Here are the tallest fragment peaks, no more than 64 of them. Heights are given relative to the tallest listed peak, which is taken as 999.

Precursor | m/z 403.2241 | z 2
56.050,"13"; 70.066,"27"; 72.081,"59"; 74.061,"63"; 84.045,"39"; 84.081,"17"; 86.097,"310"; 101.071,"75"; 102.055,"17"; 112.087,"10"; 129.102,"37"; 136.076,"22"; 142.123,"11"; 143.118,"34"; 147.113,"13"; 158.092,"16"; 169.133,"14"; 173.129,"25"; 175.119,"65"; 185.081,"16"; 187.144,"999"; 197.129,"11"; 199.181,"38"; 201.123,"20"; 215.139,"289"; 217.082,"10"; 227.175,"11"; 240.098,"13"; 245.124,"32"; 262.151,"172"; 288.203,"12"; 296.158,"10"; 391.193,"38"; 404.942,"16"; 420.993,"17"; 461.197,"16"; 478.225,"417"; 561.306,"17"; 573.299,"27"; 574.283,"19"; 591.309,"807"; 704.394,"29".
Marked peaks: y1 +R = 175.12; y2 +S = 262.15; y3 +E = 391.19; y4 +S = 478.23; y5 +I = 591.31; y5^2 = 296.16; y6 +L = 704.39; b2 +TL = 215.14; y1-17 = 158.09; y2-17 = 245.12; y4-17 = 461.20; y5-18 = 573.30; y5-17 = 574.28; b2-18 = 197.13; a1 = 74.06; a2 = 187.14; int. IS-28 = 173.13; int. LI-28 = 199.18; int. IS = 201.12; int. SE = 217.08; int. LI = 227.18; Imm-E-18 = 84.05; Imm-L/I = 86.10; Imm-E = 102.06; Imm-R-17 = 112.09
Leading candidate: TLISESR
Estimated probability: 0.99
Chemical formula: C33H60N10O13; Calculated mass: 804.4341 Da; Share of listed intensity explained: 89%; From protein: histidine kinase (NVIE_026350, A0A060HK76); Organism: Nitrososphaera viennensis; Measured neutral mass: 804.434 Da

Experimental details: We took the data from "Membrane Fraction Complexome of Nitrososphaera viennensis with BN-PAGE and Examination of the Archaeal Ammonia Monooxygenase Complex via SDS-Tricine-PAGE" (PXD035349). Sample origin: Nitrososphaera viennensis EN76. Sample conditions: strain: EN76; material: membrane fraction; medium: freshwater medium with ammonium chloride and pyruvate; setting: continuous bioreactor culture; extract: n-dodecyl-beta-D-maltoside solubilised membrane proteins, gel bands. The enzyme used for digestion was trypsin. The measurements were made on Q Exactive HF. Fragment peaks have been charge-reduced to 1+ wherever their charge could be determined.